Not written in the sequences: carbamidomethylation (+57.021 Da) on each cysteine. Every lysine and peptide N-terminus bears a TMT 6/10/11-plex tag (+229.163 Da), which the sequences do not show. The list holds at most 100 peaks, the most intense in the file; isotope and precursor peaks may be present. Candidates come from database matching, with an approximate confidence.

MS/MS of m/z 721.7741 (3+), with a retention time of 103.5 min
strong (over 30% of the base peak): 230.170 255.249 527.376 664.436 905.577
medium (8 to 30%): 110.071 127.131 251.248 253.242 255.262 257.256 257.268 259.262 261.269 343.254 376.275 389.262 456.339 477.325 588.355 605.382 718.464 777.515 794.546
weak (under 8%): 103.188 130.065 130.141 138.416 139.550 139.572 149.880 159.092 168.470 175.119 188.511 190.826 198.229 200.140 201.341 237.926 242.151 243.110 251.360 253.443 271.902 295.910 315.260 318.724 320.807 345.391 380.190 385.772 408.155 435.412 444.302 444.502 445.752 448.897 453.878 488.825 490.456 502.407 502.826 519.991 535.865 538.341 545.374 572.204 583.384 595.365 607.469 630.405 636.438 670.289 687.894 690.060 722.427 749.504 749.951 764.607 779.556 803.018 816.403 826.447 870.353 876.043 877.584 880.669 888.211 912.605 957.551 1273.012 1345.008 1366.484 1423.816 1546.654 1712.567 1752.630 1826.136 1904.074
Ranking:
1. LIAHLQVANQQIQTK, 0.99
Mods: only the fixed ones | Chemical formula: C91[13C]8H169N25[15N]2O26 | Theoretical neutral mass: 2162.2941 Da | Precursor mass error: +2.9 ppm | Explained intensity: 51% | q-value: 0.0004 | Order not fixed by the main ion series: none
Identified fragments: 376.275 y(1), 477.325 y(2), 605.382 y(3), 718.464 y(4), 343.254 b(1), 456.339 b(2), 527.376 b(3), 664.436 b(4), 777.515 b(5), 389.262 b(5)^2, 905.577 b(6), 502.826 b(7)^2, 538.341 b(8)^2, 595.365 b(9)^2, 588.355 y(3)-NH3, 957.551 y(6)-NH3, 315.260 a(1), 636.438 a(4), 877.584 a(6), 242.151 internal-LQ, 243.110 internal-NQ, 110.071 imm. H, 230.170 whole tag, 127.131 reporter ion, 130.141 reporter ion

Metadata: Biological source: Cyprinodon variegatus. Recorded for this sample: run type: fraction series; material: liver; sex: male; TMT mix: 5 ethinyl estradiol 100 ng/L pools and 5 solvent control (DMSO) pools; time: 7 days exposure. Proteolysis: trypsin. Spectra from LTQ Orbitrap Elite.